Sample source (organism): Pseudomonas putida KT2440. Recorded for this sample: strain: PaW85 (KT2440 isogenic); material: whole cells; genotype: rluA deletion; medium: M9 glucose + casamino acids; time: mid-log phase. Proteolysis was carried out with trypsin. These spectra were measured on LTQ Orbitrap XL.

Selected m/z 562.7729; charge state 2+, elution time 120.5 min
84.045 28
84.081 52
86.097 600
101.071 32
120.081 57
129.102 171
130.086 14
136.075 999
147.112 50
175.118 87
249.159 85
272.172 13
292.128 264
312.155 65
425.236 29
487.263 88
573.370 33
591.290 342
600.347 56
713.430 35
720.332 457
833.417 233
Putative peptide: AGYLEGMVER
Posterior probability: 0.90
Elemental formula: C48H77N13O16S; Monoisotopic mass: 1123.5332 Da; Precursor error: -1.7 ppm; Intensity explained: 80%; Cleavages seen: 4 of 9; Neutral mass: 1123.531 Da; Order not fixed by the main ion series: A1-Y3, G6-E9
Peak assignments: imm E-H2O at 84.045 | imm L/I at 86.097 | a2 at 101.071 | imm Y at 136.075 | y1 at 175.118 | b3 at 292.128 | y5 at 591.290 | y6 at 720.332 | y7 at 833.417